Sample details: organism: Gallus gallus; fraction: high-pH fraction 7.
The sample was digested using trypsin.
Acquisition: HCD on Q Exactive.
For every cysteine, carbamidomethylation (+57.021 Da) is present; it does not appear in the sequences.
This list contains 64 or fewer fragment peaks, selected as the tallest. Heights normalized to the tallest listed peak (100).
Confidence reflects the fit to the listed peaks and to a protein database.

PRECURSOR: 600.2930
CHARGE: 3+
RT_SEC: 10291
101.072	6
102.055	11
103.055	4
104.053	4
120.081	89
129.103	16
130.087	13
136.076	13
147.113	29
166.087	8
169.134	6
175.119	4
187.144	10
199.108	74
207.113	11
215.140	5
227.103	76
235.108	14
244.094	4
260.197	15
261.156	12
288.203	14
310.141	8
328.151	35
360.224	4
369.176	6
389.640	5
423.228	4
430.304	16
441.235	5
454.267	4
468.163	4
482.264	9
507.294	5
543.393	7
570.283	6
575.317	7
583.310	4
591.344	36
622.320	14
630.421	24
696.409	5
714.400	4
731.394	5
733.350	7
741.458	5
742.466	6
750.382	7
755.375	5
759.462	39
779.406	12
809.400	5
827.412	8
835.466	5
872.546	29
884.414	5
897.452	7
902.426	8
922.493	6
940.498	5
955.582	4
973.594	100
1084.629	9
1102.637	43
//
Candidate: LPN[+0.9840]GVFGSEFQDFVNK
Certainty: fairly confident
Formula: C83H119N19O26
Error: -0.1 ppm
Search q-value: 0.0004
Annotation: {"120.081": "immonium F", "147.113": "y1", "129.103": "y1-H2O", "622.320": "y5", "130.087": "y1-NH3", "261.156": "y2", "102.055": "immonium E", "482.264": "b5", "902.426": "b9", "733.350": "y6-NH3", "750.382": "y6", "897.452": "y7", "369.176": "int(PN[+0.9840]GV)", "101.072": "immonium Q", "507.294": "y4", "884.414": "b9-H2O", "755.375": "b8-H2O", "360.224": "y3", "454.267": "a5"}